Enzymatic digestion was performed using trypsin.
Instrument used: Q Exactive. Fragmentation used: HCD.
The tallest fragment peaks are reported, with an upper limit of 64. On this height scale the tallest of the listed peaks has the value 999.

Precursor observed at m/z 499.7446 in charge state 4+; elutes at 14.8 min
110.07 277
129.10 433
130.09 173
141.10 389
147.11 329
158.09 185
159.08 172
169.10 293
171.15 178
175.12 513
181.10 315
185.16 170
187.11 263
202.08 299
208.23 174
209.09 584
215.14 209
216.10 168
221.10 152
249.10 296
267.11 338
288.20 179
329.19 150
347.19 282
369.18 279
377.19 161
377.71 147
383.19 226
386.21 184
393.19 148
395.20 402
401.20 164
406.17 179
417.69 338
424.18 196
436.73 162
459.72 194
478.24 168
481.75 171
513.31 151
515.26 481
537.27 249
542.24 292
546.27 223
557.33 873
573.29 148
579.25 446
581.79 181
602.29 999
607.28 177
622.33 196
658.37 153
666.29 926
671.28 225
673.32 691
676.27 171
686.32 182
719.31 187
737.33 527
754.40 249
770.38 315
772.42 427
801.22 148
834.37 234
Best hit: EHKPGEVLSNAPASGEM[+15.9949]AR 0.90
Modifications: oxidation on M17
Molecular formula: C82H134N26O30S
Precursor error: +0.7 ppm
Matched intensity: 49%
Observed mass: 1994.949 Da
Interpreted peaks: 175.12 = y1, 393.19 = y3, 579.25 = y5, 666.29 = y6, 737.33 = y7, 834.37 = y8, 417.69 = y8 2+, 267.11 = b2, 395.20 = b3, 546.27 = b10 2+, 581.79 = b11 2+, 158.09 = y1-NH3, 329.19 = y3-CH4SO, 515.26 = y5-CH4SO, 602.29 = y6-CH4SO, 673.32 = y7-CH4SO, 719.31 = y7-H2O, 770.38 = y8-CH4SO, 249.10 = b2-H2O, 377.19 = b3-H2O, 436.73 = b8-H2O 2+, 537.27 = b10-H2O 2+, 573.29 = b11-NH3 2+, 216.10 = int ASG, 383.19 = int PGEV, 110.07 = Imm-H